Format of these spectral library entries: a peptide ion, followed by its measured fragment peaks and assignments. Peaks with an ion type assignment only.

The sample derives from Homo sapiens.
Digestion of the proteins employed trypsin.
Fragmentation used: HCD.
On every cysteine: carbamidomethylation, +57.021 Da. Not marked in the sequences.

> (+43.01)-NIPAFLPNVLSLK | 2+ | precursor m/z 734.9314
120.081=197 F immonium
129.102=125 y1-H2O
130.062=27 a1
130.087=34 y1-NH3
141.102=245 internal PA-CO
147.113=41 y1
158.056=634 b1
169.097=400 internal PA
211.144=38 internal IP
212.104=21 internal PN
243.145=71 a2
261.159=21 internal FL
271.140=185 b2
311.171=84 internal PNV
316.165=484 internal PAF
347.230=93 y3
424.254=83 internal LPNV
429.251=157 internal IPAF
439.230=29 b4
460.312=95 y4
511.290=29 internal PNVLS
599.864=231 y11 2+
624.367=20 internal PNVLSL
656.401=25 y12 2+
770.477=999 y7
883.563=237 y8
1030.629=367 y9
1101.666=175 y10
1198.719=520 y11
Probability: 0.99